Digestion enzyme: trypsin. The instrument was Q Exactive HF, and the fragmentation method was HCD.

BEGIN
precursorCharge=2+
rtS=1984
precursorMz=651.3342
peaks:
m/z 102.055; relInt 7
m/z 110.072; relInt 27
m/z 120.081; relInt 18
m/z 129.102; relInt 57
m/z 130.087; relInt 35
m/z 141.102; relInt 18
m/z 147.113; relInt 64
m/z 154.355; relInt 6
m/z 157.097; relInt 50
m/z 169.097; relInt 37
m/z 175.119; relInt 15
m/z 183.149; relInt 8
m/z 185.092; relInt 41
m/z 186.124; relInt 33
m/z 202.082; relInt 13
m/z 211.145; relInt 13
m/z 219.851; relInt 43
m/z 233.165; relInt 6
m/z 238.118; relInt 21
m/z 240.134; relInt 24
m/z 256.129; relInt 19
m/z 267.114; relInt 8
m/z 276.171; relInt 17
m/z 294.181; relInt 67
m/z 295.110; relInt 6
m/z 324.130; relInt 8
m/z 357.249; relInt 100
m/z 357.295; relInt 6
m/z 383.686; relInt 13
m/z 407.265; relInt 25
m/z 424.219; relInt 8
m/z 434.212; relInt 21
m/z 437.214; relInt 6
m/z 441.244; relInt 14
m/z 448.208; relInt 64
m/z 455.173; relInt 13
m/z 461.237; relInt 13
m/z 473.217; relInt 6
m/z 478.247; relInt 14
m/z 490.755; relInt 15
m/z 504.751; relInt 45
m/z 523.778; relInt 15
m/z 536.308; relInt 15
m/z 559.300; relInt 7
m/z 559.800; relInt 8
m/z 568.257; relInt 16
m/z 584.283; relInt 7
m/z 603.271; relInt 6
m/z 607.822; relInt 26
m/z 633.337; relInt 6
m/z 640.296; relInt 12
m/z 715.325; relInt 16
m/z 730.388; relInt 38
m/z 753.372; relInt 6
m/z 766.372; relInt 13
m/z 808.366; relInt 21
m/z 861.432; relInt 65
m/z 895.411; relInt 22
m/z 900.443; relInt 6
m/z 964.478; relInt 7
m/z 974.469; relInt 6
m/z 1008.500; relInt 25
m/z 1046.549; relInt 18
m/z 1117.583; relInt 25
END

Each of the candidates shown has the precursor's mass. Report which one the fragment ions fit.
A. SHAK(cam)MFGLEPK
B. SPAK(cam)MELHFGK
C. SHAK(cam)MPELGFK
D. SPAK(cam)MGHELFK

Option D. Count the b and y ions that match: 2 for A, 11 for B, 5 for C and 20 for D.

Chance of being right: 90%
Fragment annotation:
147.11	y1
294.18	y2
407.27	y3
536.31	y4
730.39	y6
861.43	y7
1046.55	y8
523.78	y8 2+
1117.58	y9
559.30	y9 2+
607.82	y10 2+
185.09	b2
256.13	b3
441.24	b4
766.37	b7
383.69	b7 2+
895.41	b8
448.21	b8 2+
1008.50	b9
504.75	b9 2+
129.10	y1-H2O
130.09	y1-NH3
276.17	y2-H2O
238.12	b3-H2O
424.22	b4-NH3
157.10	a2
141.10	internal-PA-CO
169.10	internal-PA
324.13	internal-GHE
437.21	internal-GHEL
455.17	internal-MGHE
102.06	imm E
110.07	imm H
120.08	imm F
559.80	y9 2+ isotope